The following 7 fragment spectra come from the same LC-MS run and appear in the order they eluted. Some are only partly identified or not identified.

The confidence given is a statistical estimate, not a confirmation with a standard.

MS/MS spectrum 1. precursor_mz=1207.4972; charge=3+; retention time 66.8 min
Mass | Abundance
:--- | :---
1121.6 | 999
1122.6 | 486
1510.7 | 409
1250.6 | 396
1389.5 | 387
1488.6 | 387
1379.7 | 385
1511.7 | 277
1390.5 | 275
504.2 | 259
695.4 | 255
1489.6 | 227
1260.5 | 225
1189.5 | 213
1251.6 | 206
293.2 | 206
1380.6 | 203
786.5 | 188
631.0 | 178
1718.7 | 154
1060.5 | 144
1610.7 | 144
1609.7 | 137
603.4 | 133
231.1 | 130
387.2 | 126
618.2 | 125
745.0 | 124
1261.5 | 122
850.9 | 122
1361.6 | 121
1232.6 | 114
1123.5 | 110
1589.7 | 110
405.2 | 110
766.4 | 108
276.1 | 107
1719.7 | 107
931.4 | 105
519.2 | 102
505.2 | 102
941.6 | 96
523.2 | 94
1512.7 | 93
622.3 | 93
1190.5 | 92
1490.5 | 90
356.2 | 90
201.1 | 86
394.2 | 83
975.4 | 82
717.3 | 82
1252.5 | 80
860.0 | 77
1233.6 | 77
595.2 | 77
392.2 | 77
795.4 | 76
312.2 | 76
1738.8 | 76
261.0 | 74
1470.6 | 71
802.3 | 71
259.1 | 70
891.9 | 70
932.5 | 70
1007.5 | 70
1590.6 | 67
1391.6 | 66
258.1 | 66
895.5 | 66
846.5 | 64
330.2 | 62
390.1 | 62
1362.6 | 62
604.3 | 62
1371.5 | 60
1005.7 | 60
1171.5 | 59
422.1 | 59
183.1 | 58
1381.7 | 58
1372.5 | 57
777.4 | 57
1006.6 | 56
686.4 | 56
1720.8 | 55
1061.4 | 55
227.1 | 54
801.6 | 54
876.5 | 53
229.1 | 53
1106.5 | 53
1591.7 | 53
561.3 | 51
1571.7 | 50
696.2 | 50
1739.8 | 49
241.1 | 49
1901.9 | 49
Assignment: EEEREEEEEAEVTEYEVMEEPEEYVVEEK as its M+1 isotope
Probability correct: 0.85
Peak labels: 276.1 [y2], 405.2 [y3], 504.2 [y4], 603.4 [y5], 766.4 [y6], 895.5 [y7], 1121.6 [y9], 561.3 [y9^2], 1250.6 [y10], 1379.7 [y11], 1510.7 [y12], 1609.7 [y13], 1738.8 [y14], 1901.9 [y15], 802.3 [b6], 931.4 [b7], 1060.5 [b8], 1189.5 [b9], 595.2 [b9^2], 1260.5 [b10], 631.0 [b10^2], 1389.5 [b11], 695.4 [b11^2], 1488.6 [b12], 745.0 [b12^2], 1589.7 [b13], 795.4 [b13^2], 1718.7 [b14], 860.0 [b14^2], 941.6 [b15^2], 258.1 [y2-H2O], 387.2 [y3-H2O], 1232.6 [y10-H2O], 241.1 [b2-H2O], 1371.5 [b11-H2O], 1470.6 [b12-H2O], 1571.7 [b13-H2O], 850.9 [b14-H2O^2], 231.1 [a2], 1361.6 [y11-H2O or a11], 505.2 [y4 M+1], 604.3 [y5 M+1], 1061.4 [b8 M+1], 1122.6 [y9 M+1], 1190.5 [b9 M+1], 1251.6 [y10 M+1], 1261.5 [b10 M+1], 1380.6 [y11 M+1], 1390.5 [b11 M+1], 1489.6 [b12 M+1], 1511.7 [y12 M+1], 1590.6 [b13 M+1], 1610.7 [y13 M+1], 1719.7 [b14 M+1], 1739.8 [y14 M+1]

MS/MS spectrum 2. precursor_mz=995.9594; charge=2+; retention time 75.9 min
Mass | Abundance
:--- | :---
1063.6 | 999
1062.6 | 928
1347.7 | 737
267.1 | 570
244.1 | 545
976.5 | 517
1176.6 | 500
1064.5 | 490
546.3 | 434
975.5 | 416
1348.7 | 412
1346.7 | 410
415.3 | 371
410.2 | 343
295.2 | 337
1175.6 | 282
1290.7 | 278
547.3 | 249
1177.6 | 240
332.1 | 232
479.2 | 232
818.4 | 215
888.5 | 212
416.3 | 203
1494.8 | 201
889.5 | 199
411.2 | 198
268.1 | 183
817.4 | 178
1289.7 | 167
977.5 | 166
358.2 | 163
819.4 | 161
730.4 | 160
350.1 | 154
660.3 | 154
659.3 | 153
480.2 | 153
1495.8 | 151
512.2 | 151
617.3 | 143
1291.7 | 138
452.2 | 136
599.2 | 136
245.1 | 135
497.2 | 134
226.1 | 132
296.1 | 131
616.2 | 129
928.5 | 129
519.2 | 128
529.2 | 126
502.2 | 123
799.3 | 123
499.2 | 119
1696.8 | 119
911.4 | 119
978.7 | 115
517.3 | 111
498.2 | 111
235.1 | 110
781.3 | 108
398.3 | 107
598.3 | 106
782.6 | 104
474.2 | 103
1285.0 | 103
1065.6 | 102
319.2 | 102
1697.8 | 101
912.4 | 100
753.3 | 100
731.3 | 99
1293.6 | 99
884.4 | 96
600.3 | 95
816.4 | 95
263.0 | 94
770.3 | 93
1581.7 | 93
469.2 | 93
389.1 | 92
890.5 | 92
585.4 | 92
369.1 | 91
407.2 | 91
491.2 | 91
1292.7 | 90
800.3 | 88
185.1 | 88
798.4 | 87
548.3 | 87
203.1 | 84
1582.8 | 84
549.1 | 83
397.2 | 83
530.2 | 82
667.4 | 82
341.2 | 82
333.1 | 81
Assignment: FFDSFGN[Deamidated]LSSASAIMGNPK
Probability correct: 0.85
Peak labels: 244.1 [y2], 358.2 [y3], 415.3 [y4], 546.3 [y5], 659.3 [y6], 730.4 [y7], 817.4 [y8], 888.5 [y9], 975.5 [y10], 1062.6 [y11], 1175.6 [y12], 1290.7 [y13], 1347.7 [y14], 1494.8 [y15], 1581.7 [y16], 1696.8 [y17], 295.2 [b2], 410.2 [b3], 497.2 [b4], 816.4 [b7], 226.1 [y2-H2O], 341.2 [y3-NH3], 397.2 [y4-H2O], 398.3 [y4-NH3], 529.2 [y5-NH3], 479.2 [b4-H2O], 798.4 [b7-H2O], 799.3 [b7-NH3], 911.4 [b8-H2O], 267.1 [a2], 469.2 [a4], 616.2 [a5], 731.3 [y7 M+1], 1291.7 [y13 M+1], 1348.7 [y14 M+1], 1495.8 [y15 M+1], 1582.8 [y16 M+1], 1697.8 [y17 M+1]

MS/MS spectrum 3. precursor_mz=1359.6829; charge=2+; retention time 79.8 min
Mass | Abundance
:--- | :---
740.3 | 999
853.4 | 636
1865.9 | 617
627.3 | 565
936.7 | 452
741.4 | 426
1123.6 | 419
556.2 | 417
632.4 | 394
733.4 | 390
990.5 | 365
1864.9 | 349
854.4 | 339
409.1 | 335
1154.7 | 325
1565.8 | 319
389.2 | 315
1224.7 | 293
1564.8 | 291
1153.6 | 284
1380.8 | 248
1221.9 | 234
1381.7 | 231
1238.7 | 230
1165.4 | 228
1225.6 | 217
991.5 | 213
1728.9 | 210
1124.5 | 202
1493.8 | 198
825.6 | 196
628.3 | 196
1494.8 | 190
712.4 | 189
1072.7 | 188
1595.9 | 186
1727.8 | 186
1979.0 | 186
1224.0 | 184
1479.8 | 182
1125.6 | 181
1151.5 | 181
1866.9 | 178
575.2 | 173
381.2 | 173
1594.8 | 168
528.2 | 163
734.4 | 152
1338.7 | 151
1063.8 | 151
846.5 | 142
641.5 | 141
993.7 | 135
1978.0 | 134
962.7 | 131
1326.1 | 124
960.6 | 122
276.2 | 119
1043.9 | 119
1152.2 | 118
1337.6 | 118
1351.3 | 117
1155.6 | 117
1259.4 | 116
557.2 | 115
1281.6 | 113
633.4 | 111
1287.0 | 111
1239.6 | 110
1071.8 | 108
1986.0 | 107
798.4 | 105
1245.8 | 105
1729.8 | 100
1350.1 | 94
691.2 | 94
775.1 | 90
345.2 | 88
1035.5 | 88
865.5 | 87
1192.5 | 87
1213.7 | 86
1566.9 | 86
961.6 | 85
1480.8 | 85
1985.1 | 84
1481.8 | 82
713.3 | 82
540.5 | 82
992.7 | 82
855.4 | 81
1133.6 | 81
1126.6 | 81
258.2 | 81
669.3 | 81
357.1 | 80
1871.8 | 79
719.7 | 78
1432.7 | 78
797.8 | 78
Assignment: AEAHFALIHYAGVVDYN[Deamidated]ITGWLEK
Probability correct: 0.60
Peak labels: 276.2 [y2], 389.2 [y3], 575.2 [y4], 632.4 [y5], 733.4 [y6], 846.5 [y7], 1124.5 [y9], 1239.6 [y10], 1338.7 [y11], 719.7 [y12^2], 1565.8 [y14], 1865.9 [y16], 1979.0 [y17], 409.1 [b4], 556.2 [b5], 627.3 [b6], 740.3 [b7], 853.4 [b8], 990.5 [b9], 1153.6 [b10], 1224.7 [b11], 1281.6 [b12], 1380.8 [b13], 1479.8 [b14], 1594.8 [b15], 797.8 [b15^2], 1072.7 [b20^2], 258.2 [y2-H2O], 381.2 [a4], 528.2 [a5], 712.4 [a7], 557.2 [b5 M+1], 628.3 [b6 M+1], 633.4 [y5 M+1], 734.4 [y6 M+1], 741.4 [b7 M+1], 854.4 [b8 M+1], 991.5 [b9 M+1], 1225.6 [b11 M+1], 1381.7 [b13 M+1], 1480.8 [b14 M+1], 1566.9 [y14 M+1], 1595.9 [b15 M+1], 1866.9 [y16 M+1]

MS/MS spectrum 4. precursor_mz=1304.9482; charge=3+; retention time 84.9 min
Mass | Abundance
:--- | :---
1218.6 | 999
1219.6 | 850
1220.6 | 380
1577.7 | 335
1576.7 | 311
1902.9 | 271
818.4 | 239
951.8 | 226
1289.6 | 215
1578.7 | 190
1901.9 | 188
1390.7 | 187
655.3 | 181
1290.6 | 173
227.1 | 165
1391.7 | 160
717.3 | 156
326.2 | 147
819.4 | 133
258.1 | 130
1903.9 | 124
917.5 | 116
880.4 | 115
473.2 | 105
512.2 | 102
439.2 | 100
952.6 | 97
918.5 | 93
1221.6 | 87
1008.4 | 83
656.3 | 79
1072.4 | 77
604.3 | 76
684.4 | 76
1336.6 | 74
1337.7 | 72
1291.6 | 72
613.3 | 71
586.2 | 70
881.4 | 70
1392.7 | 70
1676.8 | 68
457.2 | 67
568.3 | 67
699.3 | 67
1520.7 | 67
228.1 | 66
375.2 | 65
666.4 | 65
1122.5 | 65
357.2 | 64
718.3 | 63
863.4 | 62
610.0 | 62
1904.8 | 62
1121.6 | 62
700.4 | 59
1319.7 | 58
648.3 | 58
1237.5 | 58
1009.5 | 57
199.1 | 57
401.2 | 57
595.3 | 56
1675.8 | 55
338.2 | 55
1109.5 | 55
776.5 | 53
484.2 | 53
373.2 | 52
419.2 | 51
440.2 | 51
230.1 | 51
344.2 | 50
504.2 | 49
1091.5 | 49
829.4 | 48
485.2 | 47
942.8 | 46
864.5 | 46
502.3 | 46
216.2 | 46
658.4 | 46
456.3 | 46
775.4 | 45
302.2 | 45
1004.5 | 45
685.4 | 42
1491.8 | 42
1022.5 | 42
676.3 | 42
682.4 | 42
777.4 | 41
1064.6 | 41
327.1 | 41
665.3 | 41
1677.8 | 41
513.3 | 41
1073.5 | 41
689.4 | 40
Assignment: SQQEMLYQTQVTAFVQEPKVGETAPGFVYSEYEK as its M+1 isotope
Probability correct: 0.45
Could also be: SQQEMLYQTQVTAFVQ[Deamidated]EPKVGETAPGFVYSEYEK - 0.35; SQQEMLYQTQ[Deamidated]VTAFVQEPKVGETAPGFVYSEYEK - 0.10
Deamidation and a 13C precursor both add about 1 Da.
Peak labels (first sequence): 439.2 [y3], 568.3 [y4], 655.3 [y5], 818.4 [y6], 917.5 [y7], 1064.6 [y8], 1121.6 [y9], 1218.6 [y10], 1289.6 [y11], 1390.7 [y12], 1576.7 [y14], 1675.8 [y15], 216.2 [b2], 344.2 [b3], 473.2 [b4], 604.3 [b5], 717.3 [b6], 880.4 [b7], 1008.4 [b8], 1109.5 [b9], 1237.5 [b10], 1336.6 [b11], 258.1 [y2-H2O], 199.1 [b2-NH3], 326.2 [b3-H2O], 456.3 [b4-NH3], 586.2 [b5-H2O], 699.3 [b6-H2O], 863.4 [b7-NH3], 1091.5 [b9-H2O], 1319.7 [b11-NH3], 1491.8 [b13-NH3], 689.4 [a6], 656.3 [y5 M+1], 718.3 [b6 M+1], 819.4 [y6 M+1], 881.4 [b7 M+1], 1009.5 [b8 M+1], 1219.6 [y10 M+1], 1290.6 [y11 M+1], 1337.7 [b11 M+1], 1391.7 [y12 M+1], 1577.7 [y14 M+1], 1676.8 [y15 M+1]

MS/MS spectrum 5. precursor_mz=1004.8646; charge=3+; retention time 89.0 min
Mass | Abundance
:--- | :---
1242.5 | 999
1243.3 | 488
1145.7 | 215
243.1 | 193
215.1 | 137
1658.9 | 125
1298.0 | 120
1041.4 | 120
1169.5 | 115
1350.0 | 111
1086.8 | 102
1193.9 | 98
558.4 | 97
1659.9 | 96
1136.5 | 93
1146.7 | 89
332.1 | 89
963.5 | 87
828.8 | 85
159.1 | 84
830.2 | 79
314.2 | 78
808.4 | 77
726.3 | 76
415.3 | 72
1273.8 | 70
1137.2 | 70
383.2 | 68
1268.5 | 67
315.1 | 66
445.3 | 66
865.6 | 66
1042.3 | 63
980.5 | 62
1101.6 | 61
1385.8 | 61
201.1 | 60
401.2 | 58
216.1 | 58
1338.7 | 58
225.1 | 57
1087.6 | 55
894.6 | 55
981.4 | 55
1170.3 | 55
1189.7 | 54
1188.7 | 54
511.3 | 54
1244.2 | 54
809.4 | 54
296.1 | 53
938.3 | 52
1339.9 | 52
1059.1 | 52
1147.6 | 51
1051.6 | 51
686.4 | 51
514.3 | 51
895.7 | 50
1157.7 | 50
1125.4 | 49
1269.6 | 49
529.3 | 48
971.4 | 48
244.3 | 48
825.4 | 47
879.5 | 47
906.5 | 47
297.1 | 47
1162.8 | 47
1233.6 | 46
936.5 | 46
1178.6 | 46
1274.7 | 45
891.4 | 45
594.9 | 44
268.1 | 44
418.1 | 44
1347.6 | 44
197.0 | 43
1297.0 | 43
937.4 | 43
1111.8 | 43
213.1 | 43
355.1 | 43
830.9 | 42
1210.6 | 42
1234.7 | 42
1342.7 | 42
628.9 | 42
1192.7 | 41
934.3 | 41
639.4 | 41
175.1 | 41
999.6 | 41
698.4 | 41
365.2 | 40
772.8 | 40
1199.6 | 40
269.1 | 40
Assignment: no peptide assigned

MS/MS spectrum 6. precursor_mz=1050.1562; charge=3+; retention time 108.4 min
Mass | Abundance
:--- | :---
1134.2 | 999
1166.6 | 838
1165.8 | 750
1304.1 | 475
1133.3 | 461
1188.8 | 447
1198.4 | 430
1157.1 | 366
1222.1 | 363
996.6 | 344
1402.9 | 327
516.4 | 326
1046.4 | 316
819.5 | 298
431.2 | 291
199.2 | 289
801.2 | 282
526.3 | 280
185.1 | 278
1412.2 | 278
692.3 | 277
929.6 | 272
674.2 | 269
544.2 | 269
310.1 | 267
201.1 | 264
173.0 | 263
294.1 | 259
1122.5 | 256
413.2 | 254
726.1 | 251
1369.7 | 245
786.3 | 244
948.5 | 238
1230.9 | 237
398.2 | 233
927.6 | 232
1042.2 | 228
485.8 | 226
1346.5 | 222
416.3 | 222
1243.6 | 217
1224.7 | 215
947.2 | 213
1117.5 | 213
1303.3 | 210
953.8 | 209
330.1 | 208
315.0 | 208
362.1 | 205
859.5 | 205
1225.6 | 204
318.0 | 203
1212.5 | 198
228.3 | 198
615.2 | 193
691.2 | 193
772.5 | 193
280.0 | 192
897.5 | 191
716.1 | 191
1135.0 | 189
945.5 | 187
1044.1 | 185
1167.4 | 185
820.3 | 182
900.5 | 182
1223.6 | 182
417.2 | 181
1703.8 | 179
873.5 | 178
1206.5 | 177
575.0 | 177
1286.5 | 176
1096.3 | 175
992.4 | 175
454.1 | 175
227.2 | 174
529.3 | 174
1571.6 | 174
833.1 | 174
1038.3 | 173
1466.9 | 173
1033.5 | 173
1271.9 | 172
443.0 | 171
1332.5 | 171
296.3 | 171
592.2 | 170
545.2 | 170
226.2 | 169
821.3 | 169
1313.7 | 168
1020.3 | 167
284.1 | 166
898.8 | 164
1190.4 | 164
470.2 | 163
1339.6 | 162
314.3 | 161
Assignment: no confident match

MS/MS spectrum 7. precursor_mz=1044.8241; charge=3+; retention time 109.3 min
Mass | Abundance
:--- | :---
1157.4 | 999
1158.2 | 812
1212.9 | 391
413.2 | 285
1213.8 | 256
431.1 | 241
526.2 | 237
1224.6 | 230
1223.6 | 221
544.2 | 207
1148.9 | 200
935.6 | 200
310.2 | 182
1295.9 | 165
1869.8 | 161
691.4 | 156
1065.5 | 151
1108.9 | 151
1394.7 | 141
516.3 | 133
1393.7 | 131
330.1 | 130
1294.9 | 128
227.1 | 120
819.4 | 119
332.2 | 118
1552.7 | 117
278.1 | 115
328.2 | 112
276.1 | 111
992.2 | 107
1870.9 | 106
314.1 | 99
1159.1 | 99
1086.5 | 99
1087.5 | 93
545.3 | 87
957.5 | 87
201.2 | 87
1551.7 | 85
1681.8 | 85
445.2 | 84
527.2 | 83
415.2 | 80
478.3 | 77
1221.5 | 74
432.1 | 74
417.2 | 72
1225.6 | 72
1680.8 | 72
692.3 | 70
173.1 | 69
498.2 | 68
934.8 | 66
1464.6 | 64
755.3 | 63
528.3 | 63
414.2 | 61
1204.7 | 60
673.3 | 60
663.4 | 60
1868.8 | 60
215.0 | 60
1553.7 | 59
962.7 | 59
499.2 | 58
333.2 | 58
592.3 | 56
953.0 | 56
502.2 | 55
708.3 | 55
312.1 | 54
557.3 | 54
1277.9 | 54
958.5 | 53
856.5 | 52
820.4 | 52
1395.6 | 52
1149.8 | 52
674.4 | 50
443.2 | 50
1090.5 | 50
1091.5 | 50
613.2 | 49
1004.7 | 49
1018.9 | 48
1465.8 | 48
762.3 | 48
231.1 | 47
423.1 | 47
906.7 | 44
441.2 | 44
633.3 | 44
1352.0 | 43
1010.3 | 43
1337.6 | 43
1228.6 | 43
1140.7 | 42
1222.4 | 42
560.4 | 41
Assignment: unassigned

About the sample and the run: Species of origin: Homo sapiens. Recorded for this sample: material: skeletal muscle biopsy; clinical group: healthy (no neuromuscular disorder); extract: whole tissue protein lysate, tryptic digest. The digest was prepared with trypsin. Fragment spectra were generated by HCD and measured on Orbitrap Fusion Lumos. MS2 resolution: low (0.5 m/z tolerance).